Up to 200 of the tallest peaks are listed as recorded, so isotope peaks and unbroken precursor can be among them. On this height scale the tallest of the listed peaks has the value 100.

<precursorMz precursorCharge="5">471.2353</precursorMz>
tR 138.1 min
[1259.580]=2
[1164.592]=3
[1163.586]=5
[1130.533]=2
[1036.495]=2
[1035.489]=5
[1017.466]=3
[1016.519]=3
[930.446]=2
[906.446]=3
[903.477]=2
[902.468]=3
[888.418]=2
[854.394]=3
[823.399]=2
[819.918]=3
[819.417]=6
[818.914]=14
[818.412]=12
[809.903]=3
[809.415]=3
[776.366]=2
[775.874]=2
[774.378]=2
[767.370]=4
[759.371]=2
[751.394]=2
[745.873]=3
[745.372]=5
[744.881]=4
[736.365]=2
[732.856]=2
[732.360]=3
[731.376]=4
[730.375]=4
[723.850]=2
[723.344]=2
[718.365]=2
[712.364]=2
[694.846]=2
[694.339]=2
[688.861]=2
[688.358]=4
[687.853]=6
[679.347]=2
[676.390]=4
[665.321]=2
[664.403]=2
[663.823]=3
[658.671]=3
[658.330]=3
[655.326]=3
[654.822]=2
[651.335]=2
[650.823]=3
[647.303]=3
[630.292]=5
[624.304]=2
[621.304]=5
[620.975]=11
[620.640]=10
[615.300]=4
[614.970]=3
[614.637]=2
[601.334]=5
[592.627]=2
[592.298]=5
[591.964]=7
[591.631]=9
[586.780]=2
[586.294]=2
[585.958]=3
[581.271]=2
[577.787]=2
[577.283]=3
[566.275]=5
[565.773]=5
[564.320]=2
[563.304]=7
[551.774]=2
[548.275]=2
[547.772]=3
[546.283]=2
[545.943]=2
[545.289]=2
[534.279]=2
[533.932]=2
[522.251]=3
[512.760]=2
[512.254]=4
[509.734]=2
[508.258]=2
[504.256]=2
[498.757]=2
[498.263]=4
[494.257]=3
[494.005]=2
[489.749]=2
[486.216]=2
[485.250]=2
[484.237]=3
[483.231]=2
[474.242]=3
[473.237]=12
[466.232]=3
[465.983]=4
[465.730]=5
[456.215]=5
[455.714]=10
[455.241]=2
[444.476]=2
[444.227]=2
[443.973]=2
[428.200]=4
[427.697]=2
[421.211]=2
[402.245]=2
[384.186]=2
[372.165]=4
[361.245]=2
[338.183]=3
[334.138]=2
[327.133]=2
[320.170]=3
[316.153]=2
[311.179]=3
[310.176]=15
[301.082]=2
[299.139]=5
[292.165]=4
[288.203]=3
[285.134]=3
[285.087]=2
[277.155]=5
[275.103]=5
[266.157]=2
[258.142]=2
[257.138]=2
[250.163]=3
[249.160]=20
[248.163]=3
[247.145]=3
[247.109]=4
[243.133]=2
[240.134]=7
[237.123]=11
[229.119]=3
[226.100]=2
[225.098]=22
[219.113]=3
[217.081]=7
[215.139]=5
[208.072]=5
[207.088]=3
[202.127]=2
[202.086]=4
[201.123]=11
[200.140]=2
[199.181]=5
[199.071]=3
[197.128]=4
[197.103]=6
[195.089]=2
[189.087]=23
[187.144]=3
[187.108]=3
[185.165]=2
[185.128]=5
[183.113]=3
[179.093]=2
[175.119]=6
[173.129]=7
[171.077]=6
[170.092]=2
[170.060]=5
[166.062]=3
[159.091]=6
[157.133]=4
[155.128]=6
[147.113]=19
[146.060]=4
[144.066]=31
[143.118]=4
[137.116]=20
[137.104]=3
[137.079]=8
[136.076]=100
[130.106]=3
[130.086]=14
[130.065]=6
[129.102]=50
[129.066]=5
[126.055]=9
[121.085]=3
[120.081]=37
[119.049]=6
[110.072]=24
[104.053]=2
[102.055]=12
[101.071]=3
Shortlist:
* DTYLSHFNPRDYLEKYYK	firm
Calculated mass: 2351.1222 Da
Precursor mass error: +7.6 ppm
Backbone bonds with an ion: 12 of 17
Source protein: Nicotinamide N-methyltransferase (NNMT, P40261)
Neutral mass: 2351.140 Da
Order not fixed by the main ion series: D1-T2, P9-L13
Labelled peaks:
102.055 imm. E
110.072 imm. H
120.081 imm. F
121.085 imm. F 13C
129.102 y1-H2O+
130.086 y1-NH3+
130.106 y1-H2O+ 13C
136.076 imm. Y
137.079 imm. Y 13C
147.113 y1+
173.129 LS-CO internal
183.113 LS-H2O internal
189.087 a2+
197.103 SH-CO internal
199.071 b2-H2O+
201.123 LS internal
202.127 LS internal 13C
207.088 SH-H2O internal
215.139 LE-CO internal
217.081 b2+
225.098 SH internal
226.100 SH internal 13C
237.123 y3++
240.134 EK-H2O internal
243.133 LE internal
249.160 YL-CO internal
250.163 YL-CO internal 13C
257.138 HF-CO internal
258.142 EK internal
277.155 YL internal
285.134 HF internal
292.165 y2-H2O+
299.139 YY-CO internal
310.176 y2+
311.179 y2+ 13C
320.170 LSH-H2O internal
327.133 YY internal
338.183 LSH internal
372.165 SHF internal
421.211 EKY internal
473.237 y3+
474.242 y3+ 13C
483.231 NPRD internal
485.250 LSHF internal
545.943 y12+++
546.283 y12+++ 13C
591.631 y13+++
591.964 y13+++ 13C
592.298 y13+++ 13C2
592.627 y13+++ 13C3
601.334 y4+
620.640 y14+++
620.975 y14+++ 13C
621.304 y14+++ 13C2
658.330 y15+++
679.347 y10-NH3++
687.853 y10++
688.358 y10++ 13C
688.861 y10++ 13C2
712.364 y5-H2O+
730.375 y5+
731.376 y5+ 13C
736.365 y11-NH3++
744.881 y11++
774.378 PRDYLE internal
809.415 y12-H2O++
809.903 y12-NH3++
818.412 y12++
818.914 y12++ 13C
819.417 y12++ 13C2
819.918 y12++ 13C3
930.446 y14++

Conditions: The sample was sourced from Homo sapiens. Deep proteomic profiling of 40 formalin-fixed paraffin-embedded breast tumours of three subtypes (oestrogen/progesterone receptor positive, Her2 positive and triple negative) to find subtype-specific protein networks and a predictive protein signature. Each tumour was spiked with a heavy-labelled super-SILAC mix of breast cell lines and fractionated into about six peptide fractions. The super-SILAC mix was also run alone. The sample: material: breast tumour tissue (FFPE) spiked with super-SILAC mix. Digestion protease: trypsin. Fragmentation technique: HCD.